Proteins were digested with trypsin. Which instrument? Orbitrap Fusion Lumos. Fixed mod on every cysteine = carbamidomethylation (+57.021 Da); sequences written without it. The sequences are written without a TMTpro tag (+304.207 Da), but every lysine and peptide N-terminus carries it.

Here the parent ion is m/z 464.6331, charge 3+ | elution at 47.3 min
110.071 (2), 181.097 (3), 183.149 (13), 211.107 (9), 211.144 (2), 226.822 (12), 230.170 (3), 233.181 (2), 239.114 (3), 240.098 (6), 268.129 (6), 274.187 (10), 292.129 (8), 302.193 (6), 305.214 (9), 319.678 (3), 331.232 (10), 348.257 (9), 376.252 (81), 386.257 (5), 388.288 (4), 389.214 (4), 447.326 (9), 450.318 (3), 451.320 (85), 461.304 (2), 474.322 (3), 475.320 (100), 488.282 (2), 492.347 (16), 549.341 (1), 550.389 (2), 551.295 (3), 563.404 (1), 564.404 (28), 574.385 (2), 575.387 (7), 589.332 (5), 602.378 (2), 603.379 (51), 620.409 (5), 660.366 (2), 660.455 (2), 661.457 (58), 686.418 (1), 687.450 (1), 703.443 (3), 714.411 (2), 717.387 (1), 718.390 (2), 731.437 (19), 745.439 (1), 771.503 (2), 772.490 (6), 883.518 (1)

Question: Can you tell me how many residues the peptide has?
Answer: It has 7 residues.

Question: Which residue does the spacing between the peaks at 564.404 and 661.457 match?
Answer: The two peaks differ by 97.053; this matches proline (P), residue mass 97.053.

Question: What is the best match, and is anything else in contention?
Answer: AVQQPIK, 0.98

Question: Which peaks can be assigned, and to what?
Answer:
451.320 y1
564.404 y2
661.457 y3
331.232 y3++
376.252 b1
475.320 b2
603.379 b3
731.437 b4
771.503 y4-H2O
772.490 y4-NH3
714.411 b4-NH3
348.257 a1
447.326 a2
575.387 a3
703.443 a4
183.149 int PI-CO
211.144 int PI
305.214 whole tag

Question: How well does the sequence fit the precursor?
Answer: Calc. m/z 464.6337, error -1.3 ppm.

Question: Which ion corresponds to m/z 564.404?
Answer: Assignment for m/z 564.404: y2, i.e. the last 2 residues (IK), charge 1+.